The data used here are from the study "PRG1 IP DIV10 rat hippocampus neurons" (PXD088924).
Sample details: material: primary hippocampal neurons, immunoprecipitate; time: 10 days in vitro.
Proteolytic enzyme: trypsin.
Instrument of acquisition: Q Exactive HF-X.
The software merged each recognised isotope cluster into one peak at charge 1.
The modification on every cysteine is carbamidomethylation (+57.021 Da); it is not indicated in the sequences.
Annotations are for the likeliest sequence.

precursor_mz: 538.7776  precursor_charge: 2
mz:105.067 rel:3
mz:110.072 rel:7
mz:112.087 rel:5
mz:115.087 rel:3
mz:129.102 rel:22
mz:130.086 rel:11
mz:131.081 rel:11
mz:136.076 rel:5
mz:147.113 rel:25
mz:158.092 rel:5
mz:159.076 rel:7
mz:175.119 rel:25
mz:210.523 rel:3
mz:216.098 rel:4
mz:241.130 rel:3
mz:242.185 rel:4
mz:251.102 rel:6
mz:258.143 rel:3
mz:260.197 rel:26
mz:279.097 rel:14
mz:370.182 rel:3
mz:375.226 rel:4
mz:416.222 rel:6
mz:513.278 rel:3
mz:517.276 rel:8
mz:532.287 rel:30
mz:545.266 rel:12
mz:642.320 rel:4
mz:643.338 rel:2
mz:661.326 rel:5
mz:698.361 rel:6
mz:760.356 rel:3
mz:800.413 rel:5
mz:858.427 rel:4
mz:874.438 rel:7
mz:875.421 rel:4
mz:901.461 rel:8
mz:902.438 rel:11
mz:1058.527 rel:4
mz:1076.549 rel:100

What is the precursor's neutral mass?
Neutral mass: 1075.541 Da; formula: (m/z − 1.00728) × 2.

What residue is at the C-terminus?
R, that is, arginine.

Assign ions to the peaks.
mz,ion
1076.55,precursor
532.29,y4
175.12,y1
545.27,b5
131.08,a2
902.44,b8
901.46,y7-17
517.28,a5
159.08,b2
874.44,a8
416.22,b4
661.33,y5
136.08,Imm-Y
158.09,y1-17
112.09,Imm-R-17
800.41,y6-17
642.32,b6

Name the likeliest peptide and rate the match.
SATREPPYR
Estimated probability: 0.99

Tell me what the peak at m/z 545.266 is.
The peak at m/z 545.266 is the ion b5, which here means the first 5 residues (SATRE), charge 1+.

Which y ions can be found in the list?
y1, y4 and y5.

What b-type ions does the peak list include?
b2, b4, b5, b6 and b8.